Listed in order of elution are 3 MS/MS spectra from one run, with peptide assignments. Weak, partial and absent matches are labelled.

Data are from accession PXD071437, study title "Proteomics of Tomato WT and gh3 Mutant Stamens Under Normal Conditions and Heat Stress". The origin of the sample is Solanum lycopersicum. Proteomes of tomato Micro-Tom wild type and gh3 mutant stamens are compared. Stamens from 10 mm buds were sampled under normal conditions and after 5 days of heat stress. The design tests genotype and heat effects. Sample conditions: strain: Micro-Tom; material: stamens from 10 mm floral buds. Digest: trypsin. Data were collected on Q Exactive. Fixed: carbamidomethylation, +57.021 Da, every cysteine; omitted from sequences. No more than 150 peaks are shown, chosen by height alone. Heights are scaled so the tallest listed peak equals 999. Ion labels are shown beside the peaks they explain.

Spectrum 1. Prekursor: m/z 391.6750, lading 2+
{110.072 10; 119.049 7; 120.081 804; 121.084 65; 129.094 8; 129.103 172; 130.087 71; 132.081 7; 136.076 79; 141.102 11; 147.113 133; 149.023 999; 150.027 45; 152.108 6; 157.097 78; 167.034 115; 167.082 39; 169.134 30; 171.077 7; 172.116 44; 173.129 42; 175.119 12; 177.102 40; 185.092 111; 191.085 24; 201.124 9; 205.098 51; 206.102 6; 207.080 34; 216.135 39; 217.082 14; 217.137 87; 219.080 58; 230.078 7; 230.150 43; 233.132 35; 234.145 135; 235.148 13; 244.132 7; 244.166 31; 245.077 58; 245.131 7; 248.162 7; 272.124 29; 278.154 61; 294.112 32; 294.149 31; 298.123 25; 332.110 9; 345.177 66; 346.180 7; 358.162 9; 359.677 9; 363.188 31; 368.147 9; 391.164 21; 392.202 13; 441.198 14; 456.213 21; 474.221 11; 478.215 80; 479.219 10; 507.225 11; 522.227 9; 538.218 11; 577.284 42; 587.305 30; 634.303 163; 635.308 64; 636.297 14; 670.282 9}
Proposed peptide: unidentified

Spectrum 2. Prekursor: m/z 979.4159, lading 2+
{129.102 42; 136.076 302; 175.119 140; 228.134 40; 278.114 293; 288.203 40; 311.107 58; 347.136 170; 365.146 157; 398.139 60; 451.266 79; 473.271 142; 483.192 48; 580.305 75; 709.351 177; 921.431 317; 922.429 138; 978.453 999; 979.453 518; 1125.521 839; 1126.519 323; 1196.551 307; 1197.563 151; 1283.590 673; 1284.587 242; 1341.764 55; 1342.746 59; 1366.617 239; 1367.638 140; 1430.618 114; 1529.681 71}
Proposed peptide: not identified

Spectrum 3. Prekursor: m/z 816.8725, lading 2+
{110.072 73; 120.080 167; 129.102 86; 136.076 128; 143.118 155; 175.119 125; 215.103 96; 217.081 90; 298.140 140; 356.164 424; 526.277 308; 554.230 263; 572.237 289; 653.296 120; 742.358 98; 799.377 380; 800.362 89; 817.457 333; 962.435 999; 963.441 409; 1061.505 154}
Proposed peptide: no confident match